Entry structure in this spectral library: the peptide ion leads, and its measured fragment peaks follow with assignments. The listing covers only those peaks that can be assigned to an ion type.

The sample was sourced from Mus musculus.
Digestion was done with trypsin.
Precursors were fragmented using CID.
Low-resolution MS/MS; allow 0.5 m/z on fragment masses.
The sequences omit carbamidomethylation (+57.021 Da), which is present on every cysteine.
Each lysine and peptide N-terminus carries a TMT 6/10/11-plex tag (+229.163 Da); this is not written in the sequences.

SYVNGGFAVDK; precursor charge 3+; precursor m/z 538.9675
376.33 11 y1
433.31 10 y6(2+)
477.85 12 b7(2+)
491.26 56 y2
513.38 79 b8(2+)
562.89 100 b9(2+)
590.31 22 y3
620.45 4 b10(2+)
643.32 9 y4-18
661.50 6 y4
662.46 3 y4 isotope
732.37 4 b5-18
733.37 22 b5-17
1025.48 3 b8
Reliability: secure, 99%

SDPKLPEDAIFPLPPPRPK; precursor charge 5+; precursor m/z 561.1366
376.24 11 y1
426.70 44 y9(3+)
460.81 74 y6(2+)
500.50 13 b5(2+)
517.36 9 y7(2+)
566.04 84 y8(2+)
639.51 43 y9(2+)
706.40 31 b9(2+)
763.01 100 b10(2+)
836.89 14 b11(2+)
Reliability: secure, 99%

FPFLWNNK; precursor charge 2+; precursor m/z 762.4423
349.20 12 a1
376.24 8 y1
377.21 31 b1
378.16 2 b1 isotope
490.24 6 y2
574.23 12 y7(2+)
593.39 2 a3
604.34 14 y3
621.22 5 b3
706.42 3 a4
734.27 16 b4
735.28 2 b4 isotope
753.71 33 parent-18(2+)
790.25 15 y4
791.25 3 y4 isotope
903.48 8 y5
920.35 7 b5
1034.38 4 b6
1050.47 3 y6
1147.73 100 y7
Reliability: secure, 99%

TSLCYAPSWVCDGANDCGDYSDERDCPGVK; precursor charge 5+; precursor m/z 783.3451
376.21 16 y1
427.82 9 b5(2+)
463.32 33 b6(2+)
629.38 10 y4
696.41 22 y10(2+)
771.63 39 y5-18
840.44 25 y20(3+)
854.54 8 b5
873.46 21 y21(3+)
943.99 6 y14(2+)
996.91 100 y24(3+)
Reliability: secure, 99%

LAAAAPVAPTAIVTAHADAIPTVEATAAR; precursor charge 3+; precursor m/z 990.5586
414.27 8 b2
485.37 8 b3
556.34 19 b4
627.35 37 b5
628.41 7 b5 isotope
712.00 18 y14(2+)
798.09 12 y16(2+)
829.39 9 y26(3+)
834.13 17 b16-18(2+)
842.96 29 b16(2+)
879.01 38 b17(2+)
894.57 40 b8
895.68 10 b8 isotope
915.51 84 y9
916.67 31 y9 isotope
936.17 34 b18(2+)
971.53 28 b19(2+)
1028.40 100 y10
1029.59 10 y10 isotope
1038.60 15 y21(2+)
1099.47 17 y11
1171.97 14 y24(2+)
1214.59 25 y12
1243.61 15 y26(2+)
1285.56 36 y13
1286.60 17 y13 isotope
1314.53 15 y28(2+)
1375.77 7 b13
1422.65 16 y14
1493.68 8 y15
1494.68 9 y15 isotope
Reliability: secure, 99%

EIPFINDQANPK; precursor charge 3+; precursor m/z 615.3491
376.25 14 y1
472.22 27 b2
473.22 84 y2
508.21 5 y7(2+)
587.31 42 y3
588.20 8 y3 isotope
593.92 29 b8(2+)
609.57 47 parent-18(3+)
620.27 8 b9-18(2+)
629.28 100 b9(2+)
658.32 12 y4
686.48 37 b10(2+)
716.27 13 b4
829.31 16 b5
Reliability: secure, 99%